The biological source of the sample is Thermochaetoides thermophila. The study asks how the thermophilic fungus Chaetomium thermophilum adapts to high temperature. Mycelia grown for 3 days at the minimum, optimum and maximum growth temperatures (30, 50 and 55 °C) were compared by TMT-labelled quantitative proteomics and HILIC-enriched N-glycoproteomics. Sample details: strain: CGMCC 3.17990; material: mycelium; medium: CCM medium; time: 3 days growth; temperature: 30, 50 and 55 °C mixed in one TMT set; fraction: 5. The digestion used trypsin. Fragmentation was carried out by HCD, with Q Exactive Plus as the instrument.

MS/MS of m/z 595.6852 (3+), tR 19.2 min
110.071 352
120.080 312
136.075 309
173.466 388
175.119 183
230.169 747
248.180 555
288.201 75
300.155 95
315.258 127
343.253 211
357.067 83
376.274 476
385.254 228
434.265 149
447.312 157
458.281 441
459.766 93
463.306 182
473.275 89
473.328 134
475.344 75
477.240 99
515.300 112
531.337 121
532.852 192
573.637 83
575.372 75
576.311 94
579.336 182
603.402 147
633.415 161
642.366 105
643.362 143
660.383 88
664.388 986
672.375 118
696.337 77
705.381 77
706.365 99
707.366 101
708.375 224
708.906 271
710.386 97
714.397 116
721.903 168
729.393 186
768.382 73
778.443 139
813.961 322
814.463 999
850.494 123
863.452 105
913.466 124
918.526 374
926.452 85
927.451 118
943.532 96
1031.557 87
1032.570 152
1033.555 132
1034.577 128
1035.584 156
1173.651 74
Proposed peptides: {"(tmt)-LDGPVRPGMGLSK(tmt)": "secure, 99%"}
Molecular formula: C73[13C]8H139N19[15N]2O21S
Calculated mass: 1784.0384 Da
Backbone bonds with an ion: 7 of 12
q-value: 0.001
Protein match: TOG domain-containing protein (CTHT_0033610, G0S5U1)
Position in protein: 520-532
Explained peaks: 230.169 tag ion | 315.258 a1 | 343.253 b1 | 376.274 y1 | 434.265 b6²⁺ | 458.281 b2 | 459.766 y7²⁺ | 463.306 y2 | 515.300 b3 | 633.415 y4 | 664.388 y11²⁺ | 721.903 y12²⁺ | 850.494 b6-NH3 | 918.526 y7